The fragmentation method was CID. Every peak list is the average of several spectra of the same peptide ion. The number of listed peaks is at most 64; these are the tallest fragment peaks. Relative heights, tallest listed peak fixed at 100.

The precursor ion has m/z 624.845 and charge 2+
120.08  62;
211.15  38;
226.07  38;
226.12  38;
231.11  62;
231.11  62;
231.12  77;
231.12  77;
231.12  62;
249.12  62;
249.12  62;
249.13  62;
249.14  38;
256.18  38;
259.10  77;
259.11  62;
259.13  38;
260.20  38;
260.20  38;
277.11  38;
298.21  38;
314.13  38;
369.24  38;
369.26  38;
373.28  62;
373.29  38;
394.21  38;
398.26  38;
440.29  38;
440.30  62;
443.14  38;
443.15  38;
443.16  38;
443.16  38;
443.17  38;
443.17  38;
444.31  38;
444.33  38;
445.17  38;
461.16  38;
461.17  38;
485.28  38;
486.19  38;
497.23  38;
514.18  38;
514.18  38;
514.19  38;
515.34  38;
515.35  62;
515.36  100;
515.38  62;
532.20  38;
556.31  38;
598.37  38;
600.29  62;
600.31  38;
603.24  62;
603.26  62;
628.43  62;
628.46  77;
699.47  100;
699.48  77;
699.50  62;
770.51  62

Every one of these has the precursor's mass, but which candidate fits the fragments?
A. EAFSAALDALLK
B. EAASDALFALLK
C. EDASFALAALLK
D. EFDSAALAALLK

Candidate D. Matched ions (b and y): 3 for A, 3 for B, 6 for C and 8 for D.

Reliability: near certain, 99%
Peak labels:
  260.20 y2 +LK
  373.28 y3 +L
  444.31 y4 +A
  515.36 y5 +A
  628.43 y6 +L
  699.47 y7 +A
  770.51 y8 +A
  277.11 b2 +EF
  259.10 b2-H2O
  461.16 b4-H2O
  532.20 b5-H2O
  603.24 b6-H2O
  249.13 a2
  298.21 int ALL
  369.24 int LAAL